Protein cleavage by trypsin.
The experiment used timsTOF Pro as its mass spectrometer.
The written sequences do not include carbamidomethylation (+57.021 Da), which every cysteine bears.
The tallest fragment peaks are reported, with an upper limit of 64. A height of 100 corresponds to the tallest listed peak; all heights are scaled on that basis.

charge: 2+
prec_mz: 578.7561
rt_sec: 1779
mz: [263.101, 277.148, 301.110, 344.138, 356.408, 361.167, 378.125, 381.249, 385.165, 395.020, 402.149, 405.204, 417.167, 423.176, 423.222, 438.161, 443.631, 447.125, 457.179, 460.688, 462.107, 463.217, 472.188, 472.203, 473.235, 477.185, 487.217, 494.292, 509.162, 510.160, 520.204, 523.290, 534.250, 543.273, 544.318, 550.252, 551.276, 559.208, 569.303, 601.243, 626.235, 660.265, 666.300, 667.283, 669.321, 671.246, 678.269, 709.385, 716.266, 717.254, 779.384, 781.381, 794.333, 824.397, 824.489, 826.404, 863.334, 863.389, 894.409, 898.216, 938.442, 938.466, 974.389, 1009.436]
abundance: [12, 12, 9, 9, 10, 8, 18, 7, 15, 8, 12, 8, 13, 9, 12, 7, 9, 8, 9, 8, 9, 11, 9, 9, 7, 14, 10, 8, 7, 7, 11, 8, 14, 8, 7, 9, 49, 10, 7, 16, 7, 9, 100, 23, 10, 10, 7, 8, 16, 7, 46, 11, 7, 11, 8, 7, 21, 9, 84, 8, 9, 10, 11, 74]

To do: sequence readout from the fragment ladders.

Precursor neutral mass is 1155.498 Da (m/z 578.7561, charge state 2+).

Here is the y series, read from the C-terminus and starting from water plus a proton (19.018):
y? 423.222: +404.204 = a gap that this step does not resolve
y? 551.276: +128.054 = Q
y? 666.300: +115.024 = D
y? 779.384: +113.084 = L/I
y? 894.409: +115.025 = D
y? 1009.436: +115.027 = D
Last y ion to whole peptide (MH+): 147.07 = F

The b series goes from the N-terminus, and its starting value is a proton (1.007):
b2 263.101: +262.094 = a gap that fits D + F, or M + M (order open)
b3 378.125: +115.024 = D
b? 863.334: +485.209 = a gap that this step does not resolve
What remains between the final b ion and the whole peptide (MH+, less water)? 275.16 = a gap that fits F + K (order open)

Given the precursor mass, the b ion at 863.334 and the y ion at 423.222 break bonds that are 129.04 apart: E

These steps get as far as FDDLDQE<gap 275.16>, leaving the gaps open. Mass does not tell L from I, so L stands for either.

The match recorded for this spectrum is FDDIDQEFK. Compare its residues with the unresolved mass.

275.16 = FK (calculated 275.163)
The whole peptide comes to 1155.508 Da, against 1155.498 measured.

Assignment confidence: 99%
Fragment matches: 666.300 y5+, 894.409 y7+, 1009.436 y8+, 551.276 y4+, 779.384 y6+, 863.334 b7+, 378.125 b3+, 534.250 y4-NH3+, 263.101 b2+, 277.148 y2-NH3+, 423.222 y3+, 405.204 y3-H2O+